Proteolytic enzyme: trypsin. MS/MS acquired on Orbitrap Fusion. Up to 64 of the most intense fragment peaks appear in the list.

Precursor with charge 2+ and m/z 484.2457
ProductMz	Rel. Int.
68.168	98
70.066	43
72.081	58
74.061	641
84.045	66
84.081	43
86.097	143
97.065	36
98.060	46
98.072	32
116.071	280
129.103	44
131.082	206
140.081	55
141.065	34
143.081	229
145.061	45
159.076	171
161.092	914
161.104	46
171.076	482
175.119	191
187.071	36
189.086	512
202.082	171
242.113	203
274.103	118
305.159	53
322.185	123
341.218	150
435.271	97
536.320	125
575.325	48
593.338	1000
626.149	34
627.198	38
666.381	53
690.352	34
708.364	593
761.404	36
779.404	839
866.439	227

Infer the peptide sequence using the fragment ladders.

Neutral precursor mass: 966.477 Da, from m/z 484.2457 at charge 2+.

Beginning at water plus a proton (19.018), read the y ions from the C-terminus:
y1 175.119: +156.101 = R
y2 322.185: +147.066 = F
y3 435.271: +113.086 = L/I
y4 536.320: +101.049 = T
y5 593.338: +57.018 = G
y6 708.364: +115.026 = D
y7 779.404: +71.040 = A
y8 866.439: +87.035 = S
Whole peptide (MH+) minus the last y ion: 101.05 = T

The matched sequence, TSADGTIFR, has a theoretical mass of 966.477 Da. The mass differences alone cannot distinguish L from I.

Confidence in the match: 0.99
Peak identities: 175.119 y1, 322.185 y2, 435.271 y3, 536.320 y4, 593.338 y5, 708.364 y6, 779.404 y7, 866.439 y8, 189.086 b2, 305.159 y2-NH3, 575.325 y5-H2O, 690.352 y6-H2O, 761.404 y7-H2O, 171.076 b2-H2O, 242.113 b3-H2O, 74.061 a1, 161.092 a2, 131.082 internal-SA-CO, 141.065 internal-SA-H2O, 159.076 internal-SA, 187.071 internal-AD, 274.103 internal-SAD, 86.097 L/I immonium